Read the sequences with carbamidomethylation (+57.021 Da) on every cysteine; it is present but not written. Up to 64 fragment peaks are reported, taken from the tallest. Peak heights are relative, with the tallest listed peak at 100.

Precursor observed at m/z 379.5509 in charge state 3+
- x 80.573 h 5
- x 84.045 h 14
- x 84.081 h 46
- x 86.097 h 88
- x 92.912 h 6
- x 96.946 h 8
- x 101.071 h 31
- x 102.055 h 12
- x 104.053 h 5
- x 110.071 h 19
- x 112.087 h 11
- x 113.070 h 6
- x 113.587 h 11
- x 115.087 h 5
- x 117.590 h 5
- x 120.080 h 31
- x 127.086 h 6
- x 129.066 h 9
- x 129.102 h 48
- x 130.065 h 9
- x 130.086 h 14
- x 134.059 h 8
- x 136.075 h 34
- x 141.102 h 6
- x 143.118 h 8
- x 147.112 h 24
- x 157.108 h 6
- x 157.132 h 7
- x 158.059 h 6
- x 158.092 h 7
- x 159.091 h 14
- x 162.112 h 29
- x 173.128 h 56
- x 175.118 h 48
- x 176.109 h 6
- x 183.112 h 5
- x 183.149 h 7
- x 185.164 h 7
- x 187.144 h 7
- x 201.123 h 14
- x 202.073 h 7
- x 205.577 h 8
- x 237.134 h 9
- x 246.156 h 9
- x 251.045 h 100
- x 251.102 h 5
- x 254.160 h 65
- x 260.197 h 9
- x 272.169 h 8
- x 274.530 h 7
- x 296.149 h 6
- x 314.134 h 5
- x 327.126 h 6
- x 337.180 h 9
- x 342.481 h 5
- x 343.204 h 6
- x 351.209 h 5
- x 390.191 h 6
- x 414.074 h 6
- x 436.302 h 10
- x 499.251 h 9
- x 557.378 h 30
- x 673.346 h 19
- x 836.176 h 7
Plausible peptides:
1) RPPIPDNSLK | 0.99
Modified residues: none
Chemical formula: C50H85N15O15
Calculated mass: 1135.6350 Da
Mass error: -3.6 ppm
Intensity explained: 35%
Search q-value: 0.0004
Protein: Methylene-tetrahydrofolate reductase C-terminal-like domain-containing protein (NITMOv2_0677, A0A0K2G830)
Annotated peaks: imm K-NH3 at 84.081, imm L/I at 86.097, imm R-NH3 at 112.087, y1-H2O at 129.102, y1-NH3 at 130.086, y1 at 147.112, b3++ at 176.109, b2-NH3 at 237.134, b2 at 254.160, y2 at 260.197, b5-H2O++ at 272.169, internal PDN at 327.126, y6++ at 337.180, b3 at 351.209, y6 at 673.346

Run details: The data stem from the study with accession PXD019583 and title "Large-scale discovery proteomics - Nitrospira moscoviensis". Sample from Nitrospira moscoviensis. Recorded for this sample: run type: fraction series; strain: M-1; genome: NZ_CP011801.1; material: cells; medium: NOB mineral salts medium with nitrite; setting: membrane bioreactor, steady state; extract: soluble protein fraction, high pH reversed-phase fractionated; fraction: high pH fraction 3. The digestion used trypsin. Instrument | Q Exactive.